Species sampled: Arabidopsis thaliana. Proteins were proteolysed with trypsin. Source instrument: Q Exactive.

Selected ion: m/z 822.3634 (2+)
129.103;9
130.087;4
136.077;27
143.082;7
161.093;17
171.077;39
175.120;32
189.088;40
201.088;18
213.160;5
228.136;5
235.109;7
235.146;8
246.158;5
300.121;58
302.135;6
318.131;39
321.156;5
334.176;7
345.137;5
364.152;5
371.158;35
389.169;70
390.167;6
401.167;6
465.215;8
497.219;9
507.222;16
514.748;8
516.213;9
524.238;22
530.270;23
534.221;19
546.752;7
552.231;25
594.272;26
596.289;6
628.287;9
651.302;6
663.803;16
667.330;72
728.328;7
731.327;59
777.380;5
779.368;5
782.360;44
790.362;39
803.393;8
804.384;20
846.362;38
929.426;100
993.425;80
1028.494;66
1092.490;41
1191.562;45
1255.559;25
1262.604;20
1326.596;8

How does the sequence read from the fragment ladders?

Since the precursor at m/z 822.3634 has charge 2+, its neutral mass is 1642.712 Da.

y ions: C-terminus first, starting mass water plus a proton (19.018):
y1 175.120: +156.102 = R
y2 246.158: +71.038 = A
y? 594.272: +348.114 = a stretch of undetermined residues
y? 731.327: +137.055 = H
y? 846.362: +115.035 = D
y? 993.425: +147.063 = F
y? 1092.490: +99.065 = V
y? 1255.559: +163.069 = Y
y? 1326.596: +71.037 = A
Gap between the last y ion and the whole peptide (MH+): 317.12 = a gap that fits M + W (order open)

Beginning at a proton (1.007), read the b ions from the N-terminus:
b2 189.088: +188.081 = a gap that fits G + M, or S + T (order open)
b3 318.131: +129.043 = E
b4 389.169: +71.038 = A
b5 552.231: +163.062 = Y
b6 651.302: +99.071 = V

Result: [gap 188.081]EAYVFDH[gap 348.114]AR, incomplete where a mass is shown.

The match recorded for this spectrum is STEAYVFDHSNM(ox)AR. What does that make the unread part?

ST weighs 188.080, for the gap of 188.081.
SNM(ox) weighs 348.110, for the gap of 348.114.
Peptide mass: 1642.705 Da (calculated).

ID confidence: very high, 99%
Peak annotations:
136.077 → Y immonium
161.093 → a(2)
171.077 → b(2)-H2O
175.120 → y(1)
189.088 → b(2)
201.088 → int(EA)
235.109 → int(AY)
246.158 → y(2)
300.121 → b(3)-H2O
302.135 → int(TEA)
318.131 → b(3)
334.176 → int(AYV)
364.152 → int(EAY)
371.158 → b(4)-H2O
389.169 → b(4)
465.215 → y(8)-CH4SO++
497.219 → y(8)++
524.238 → a(5)
530.270 → y(5)-CH4SO
534.221 → b(5)-H2O
546.752 → y(9)++
552.231 → b(5)
594.272 → y(5)
628.287 → y(10)++
651.302 → b(6)
663.803 → y(11)++
667.330 → y(6)-CH4SO
728.328 → y(12)++
731.327 → y(6)
782.360 → y(7)-CH4SO
790.362 → prec-CH4SO++
846.362 → y(7)
929.426 → y(8)-CH4SO
993.425 → y(8)
1028.494 → y(9)-CH4SO
1092.490 → y(9)
1191.562 → y(10)-CH4SO
1255.559 → y(10)
1262.604 → y(11)-CH4SO
1326.596 → y(11)